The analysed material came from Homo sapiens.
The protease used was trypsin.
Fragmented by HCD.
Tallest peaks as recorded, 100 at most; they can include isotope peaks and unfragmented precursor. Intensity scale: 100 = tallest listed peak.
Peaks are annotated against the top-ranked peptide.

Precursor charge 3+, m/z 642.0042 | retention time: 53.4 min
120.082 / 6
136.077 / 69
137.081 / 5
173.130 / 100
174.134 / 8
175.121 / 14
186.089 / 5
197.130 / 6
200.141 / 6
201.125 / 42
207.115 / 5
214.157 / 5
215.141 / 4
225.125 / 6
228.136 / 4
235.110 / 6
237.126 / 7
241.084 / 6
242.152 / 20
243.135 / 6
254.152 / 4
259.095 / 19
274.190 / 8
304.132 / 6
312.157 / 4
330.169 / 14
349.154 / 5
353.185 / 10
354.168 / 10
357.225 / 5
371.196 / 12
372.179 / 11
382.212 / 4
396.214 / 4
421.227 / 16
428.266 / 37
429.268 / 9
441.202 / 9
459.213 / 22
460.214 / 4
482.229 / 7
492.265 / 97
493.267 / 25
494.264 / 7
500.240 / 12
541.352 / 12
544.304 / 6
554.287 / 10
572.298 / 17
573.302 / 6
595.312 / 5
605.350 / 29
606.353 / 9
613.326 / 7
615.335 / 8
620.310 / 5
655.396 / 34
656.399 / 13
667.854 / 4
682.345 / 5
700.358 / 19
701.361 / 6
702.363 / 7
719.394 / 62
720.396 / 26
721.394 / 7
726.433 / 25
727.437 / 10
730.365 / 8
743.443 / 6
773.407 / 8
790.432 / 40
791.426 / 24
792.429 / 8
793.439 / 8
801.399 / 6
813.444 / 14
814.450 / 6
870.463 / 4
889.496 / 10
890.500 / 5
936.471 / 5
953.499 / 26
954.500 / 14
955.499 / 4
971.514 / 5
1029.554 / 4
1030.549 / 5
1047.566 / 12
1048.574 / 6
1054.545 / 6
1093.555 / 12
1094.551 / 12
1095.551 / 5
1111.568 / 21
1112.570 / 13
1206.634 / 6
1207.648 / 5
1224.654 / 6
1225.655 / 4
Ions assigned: 175.12 y1 | 274.19 y2 | 421.23 y3 | 492.27 y4 | 605.35 y5 | 719.39 y6 | 790.43 y7 | 953.50 y8 | 1054.55 y9 | 1111.57 y10 | 1224.65 y11 | 201.13 b2 | 330.17 b3 | 459.21 b4 | 572.30 b5 | 700.36 b6 | 813.44 b7 | 870.46 b8 | 971.51 b9 | 357.23 y3-64 | 428.27 y4-64 | 541.35 y5-64 | 655.40 y6-64 | 702.36 y6-17 | 726.43 y7-64 | 773.41 y7-17 | 889.50 y8-64 | 936.47 y8-17 | 1047.57 y10-64 | 1093.56 y10-18 | 1206.63 y11-18 | 667.85 y12-18^2+ | 312.16 b3-18 | 441.20 b4-18 | 554.29 b5-18 | 682.35 b6-18 | 173.13 a2 | 544.30 a5 | 186.09 int AN | 200.14 int NI-28 | 207.12 int YA-28 | 214.16 int LQ-28 | 215.14 int LE-28 | 225.13 int LE-18 | 228.14 int NI | 235.11 int YA | 241.08 int EE-18 | 242.15 int LQ | 243.14 int LE | 259.10 int EE | 349.15 int YAN | 353.19 int ELQ-18 | 354.17 int LEE-18 | 371.20 int ELQ | 372.18 int LEE | 500.24 int EELQ | 136.08 immonium Y | 137.08 immonium Y isotope | 174.13 a2 isotope | 429.27 y4-64 isotope | 460.21 b4 isotope | 493.27 y4 isotope | 573.30 b5 isotope | 606.35 y5 isotope | 656.40 y6-64 isotope | 701.36 b6 isotope | 720.40 y6 isotope | 721.39 y6 2nd isotope | 727.44 y7-64 isotope | 814.45 b7 isotope | 890.50 y8-64 isotope | 954.50 y8 isotope | 955.50 y8 2nd isotope | 1048.57 y10-64 isotope | 1094.55 y10-18 isotope | 1095.55 y10-18 2nd isotope | 1112.57 y10 isotope | 1225.66 y11 isotope
Peptide matches:
#1 SLEELQIGTYANIAM(ox)VR	0.99
Mods: oxidation on M15 | Calculated monoisotopic mass: 1922.9772 Da | Matched intensity: 89% | Bond coverage: 15 of 16 | Protein's organism: Homo sapiens | Precursor neutral mass: 1922.991 Da | Residues the ladder does not order: S1-L2